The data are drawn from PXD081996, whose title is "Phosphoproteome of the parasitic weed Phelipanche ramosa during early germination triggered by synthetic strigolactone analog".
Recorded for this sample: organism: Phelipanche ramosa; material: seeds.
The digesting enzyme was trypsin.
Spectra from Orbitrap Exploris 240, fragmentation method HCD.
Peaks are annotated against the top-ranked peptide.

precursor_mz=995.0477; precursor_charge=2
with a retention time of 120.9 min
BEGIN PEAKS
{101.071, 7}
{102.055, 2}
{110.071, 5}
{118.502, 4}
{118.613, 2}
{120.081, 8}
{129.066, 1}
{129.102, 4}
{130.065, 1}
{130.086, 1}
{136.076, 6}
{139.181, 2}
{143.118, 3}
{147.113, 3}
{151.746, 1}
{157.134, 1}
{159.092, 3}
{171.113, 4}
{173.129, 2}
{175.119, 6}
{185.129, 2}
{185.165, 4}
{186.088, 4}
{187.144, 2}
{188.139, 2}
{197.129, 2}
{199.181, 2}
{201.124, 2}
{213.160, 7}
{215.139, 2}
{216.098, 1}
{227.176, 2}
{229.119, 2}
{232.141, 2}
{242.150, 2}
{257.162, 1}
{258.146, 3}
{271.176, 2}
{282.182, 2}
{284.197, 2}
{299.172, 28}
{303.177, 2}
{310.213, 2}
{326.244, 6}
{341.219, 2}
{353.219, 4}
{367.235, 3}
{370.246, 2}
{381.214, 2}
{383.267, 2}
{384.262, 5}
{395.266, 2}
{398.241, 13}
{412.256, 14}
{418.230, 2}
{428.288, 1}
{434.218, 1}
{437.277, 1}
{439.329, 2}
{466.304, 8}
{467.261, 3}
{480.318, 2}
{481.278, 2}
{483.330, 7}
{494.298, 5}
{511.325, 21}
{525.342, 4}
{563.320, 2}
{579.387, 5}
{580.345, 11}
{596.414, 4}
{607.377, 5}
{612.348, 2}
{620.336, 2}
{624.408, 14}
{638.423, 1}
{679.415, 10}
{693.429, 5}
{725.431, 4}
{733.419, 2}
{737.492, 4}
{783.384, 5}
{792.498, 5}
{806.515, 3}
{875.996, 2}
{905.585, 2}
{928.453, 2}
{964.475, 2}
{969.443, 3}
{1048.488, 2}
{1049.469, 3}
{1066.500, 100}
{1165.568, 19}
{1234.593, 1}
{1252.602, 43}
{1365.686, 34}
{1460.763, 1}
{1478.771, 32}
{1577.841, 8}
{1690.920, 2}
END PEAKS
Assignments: {"y1 +R": 175.119, "y2 +G": 232.141, "y3 +A": 303.177, "y4 +M": 434.218, "y7 +FTT": 783.384, "y9 +GE": 969.443, "y10 +P": 1066.500, "y11 +V": 1165.568, "y12 +S": 1252.602, "y13 +L": 1365.686, "y14 +I": 1478.771, "y15 +V": 1577.841, "y16 +L": 1690.920, "b2 +IG": 171.113, "b3 +Q": 299.172, "b4 +L": 412.256, "b5 +V": 511.325, "b6 +I": 624.408, "b7 +L": 737.492, "y10-H2O": 1048.488, "y10-NH3": 1049.469, "y12-H2O": 1234.593, "y14-H2O": 1460.763, "b5-NH3": 494.298, "b6-NH3": 607.377, "b8-H2O": 806.515, "b9-H2O": 905.585, "a2": 143.118, "a3": 271.176, "a4": 384.262, "a5": 483.330, "a6": 596.414, "int(AG)": 129.066, "int(LS-CO)": 173.129, "int(LV-CO)": 185.165, "int(GQ)": 186.088, "int(VP)": 197.129, "int(IL-CO)": 199.181, "int(LS)": 201.124, "int(LV)": 213.160, "int(IL)": 227.176, "int(QL)": 242.150, "int(LVI)": 326.244, "int(QLV)": 341.219, "int(GQLV)": 398.241, "int(LVIL)": 439.329, "immonium Q": 101.071, "immonium E": 102.055, "immonium F": 120.081}
Candidate sequences:
1. IGQLVILSVPGEFTTMAGR (99%)
Formula: C89H149N23O26S
Calculated monoisotopic mass: 1988.0765 Da
Error: +2.2 ppm
Explained intensity: 76%
Bonds covered: 14 of 18
Measured neutral mass: 1988.081 Da